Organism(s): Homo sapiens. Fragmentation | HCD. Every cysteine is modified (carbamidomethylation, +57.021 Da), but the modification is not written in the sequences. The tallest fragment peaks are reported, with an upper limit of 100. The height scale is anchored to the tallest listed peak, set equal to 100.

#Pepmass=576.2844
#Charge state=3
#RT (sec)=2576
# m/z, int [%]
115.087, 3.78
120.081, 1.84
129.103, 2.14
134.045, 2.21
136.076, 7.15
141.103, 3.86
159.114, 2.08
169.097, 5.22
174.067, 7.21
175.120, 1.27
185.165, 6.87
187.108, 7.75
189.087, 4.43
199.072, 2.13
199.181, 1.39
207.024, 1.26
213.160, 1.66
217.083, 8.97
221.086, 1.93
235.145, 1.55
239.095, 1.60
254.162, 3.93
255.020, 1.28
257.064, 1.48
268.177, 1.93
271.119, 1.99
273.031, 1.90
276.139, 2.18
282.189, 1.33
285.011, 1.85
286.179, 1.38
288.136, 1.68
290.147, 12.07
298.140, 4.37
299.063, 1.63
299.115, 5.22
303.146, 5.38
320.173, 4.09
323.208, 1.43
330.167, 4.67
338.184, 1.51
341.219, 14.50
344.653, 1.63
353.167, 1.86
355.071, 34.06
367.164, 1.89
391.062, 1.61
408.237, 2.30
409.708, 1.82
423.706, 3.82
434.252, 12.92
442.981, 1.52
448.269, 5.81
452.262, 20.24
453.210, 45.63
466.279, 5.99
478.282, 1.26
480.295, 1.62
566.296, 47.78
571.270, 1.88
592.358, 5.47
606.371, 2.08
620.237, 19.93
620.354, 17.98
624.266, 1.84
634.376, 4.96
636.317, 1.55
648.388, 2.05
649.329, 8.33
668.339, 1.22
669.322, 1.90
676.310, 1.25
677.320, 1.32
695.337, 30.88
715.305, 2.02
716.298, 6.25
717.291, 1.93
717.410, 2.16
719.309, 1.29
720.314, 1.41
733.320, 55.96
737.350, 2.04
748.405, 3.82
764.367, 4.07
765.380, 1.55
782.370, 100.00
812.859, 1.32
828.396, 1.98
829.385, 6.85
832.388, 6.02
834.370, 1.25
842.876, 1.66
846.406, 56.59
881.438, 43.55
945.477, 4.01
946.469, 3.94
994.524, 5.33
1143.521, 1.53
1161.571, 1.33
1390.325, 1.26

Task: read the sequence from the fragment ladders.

At charge 3+, a precursor m/z of 576.2844 gives a neutral mass of 1725.831 Da.

y series from the C-terminal end, starting value H2O + H+ (19.018):
y1 134.045: +115.027 = D
y2 290.147: +156.102 = R
y3 453.210: +163.063 = Y
y4 566.296: +113.086 = L/I
y5 695.337: +129.041 = E
y6 782.370: +87.033 = S
y7 881.438: +99.068 = V
y8 994.524: +113.086 = L/I
Subtract the last y ion from the whole peptide (MH+): 732.31 = an unread stretch

Beginning at a proton (1.007), read the b ions from the N-terminus:
b2 276.139: +275.132 = perhaps F + Q, or K + M(+15.99) (order unknown)
b? 620.237: +344.098 = an unread stretch
b? 733.320: +113.083 = L/I
b? 846.406: +113.086 = L/I
b? 945.477: +99.071 = V

Putting the steps together: (275.132 Da)(344.098 Da)LLVSELYRD. This is not a full sequence. Each L may be isoleucine.

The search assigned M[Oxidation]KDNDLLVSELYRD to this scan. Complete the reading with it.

275.132 Da is M[Oxidation]K, whose residues add up to 275.130.
344.098 Da is DND, whose residues add up to 344.097.
Total: 1725.824 Da calculated, 1725.831 Da from the precursor.

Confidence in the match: 99%
Annotation: 134.045 y1, 136.076 imm Y, 159.114 int(VS-28), 169.097 int(VS-18), 185.165 int(LV-28), 187.108 int(VS), 189.087 int(SE-28), 199.072 int(SE-18), 213.160 int(LV), 217.083 int(SE), 276.139 b2, 290.147 y2, 320.173 int(YR), 330.167 int(SEL), 367.164 b6^2, 423.706 b7^2, 453.210 y3, 566.296 y4, 620.237 b5, 669.322 b6-64, 695.337 y5, 715.305 b6-18, 716.298 b6-17, 733.320 b6, 764.367 y6-18, 782.370 y6, 828.396 b7-18, 829.385 b7-17, 846.406 b7, 881.438 y7, 945.477 b8, 994.524 y8